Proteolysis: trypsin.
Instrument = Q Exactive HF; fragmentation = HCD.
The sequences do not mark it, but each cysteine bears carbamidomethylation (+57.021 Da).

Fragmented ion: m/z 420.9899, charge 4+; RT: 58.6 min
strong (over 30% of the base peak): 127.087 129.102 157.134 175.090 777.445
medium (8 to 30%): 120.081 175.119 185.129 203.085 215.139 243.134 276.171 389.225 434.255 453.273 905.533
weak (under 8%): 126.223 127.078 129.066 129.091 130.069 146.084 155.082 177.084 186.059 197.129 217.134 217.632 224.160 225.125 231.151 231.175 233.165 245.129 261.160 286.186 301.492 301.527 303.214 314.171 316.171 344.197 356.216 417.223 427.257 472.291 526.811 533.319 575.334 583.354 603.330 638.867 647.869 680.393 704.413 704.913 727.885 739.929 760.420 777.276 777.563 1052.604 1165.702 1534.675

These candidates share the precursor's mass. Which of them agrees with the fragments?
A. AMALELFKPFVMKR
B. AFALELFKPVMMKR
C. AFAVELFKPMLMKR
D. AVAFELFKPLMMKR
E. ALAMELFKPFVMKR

Option A. Matches (b and y ions) = 18 for A, 5 for B, 5 for C, 5 for D and 16 for E.

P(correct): 99%
Interpreted peaks: 120.081 F immonium, 157.134 internal AL-CO, 175.090 a2, 175.119 y1, 185.129 internal AL, 203.085 b2, 215.139 internal LE-CO, 217.134 internal PF-CO, 217.632 y3²⁺, 225.125 internal LE-H2O, 233.165 internal LF-CO, 243.134 internal LE, 245.129 internal PF, 261.160 internal LF, 276.171 internal FK, 286.186 y2-NH3, 303.214 y2, 314.171 internal ALE, 316.171 internal MAL, 344.197 internal PFV, 356.216 internal LEL, 389.225 y6²⁺, 417.223 y3-NH3, 427.257 internal ALEL, 434.255 y3, 453.273 y7²⁺, 472.291 internal KPFV, 526.811 y8²⁺, 533.319 y4, 583.354 y9²⁺, 603.330 internal PFVMK, 638.867 y10-H2O²⁺, 647.869 y10²⁺, 680.393 y5, 704.413 y11²⁺, 704.913 y11²⁺+i, 739.929 y12²⁺, 760.420 y6-NH3, 777.445 y6, 905.533 y7, 1052.604 y8, 1165.702 y9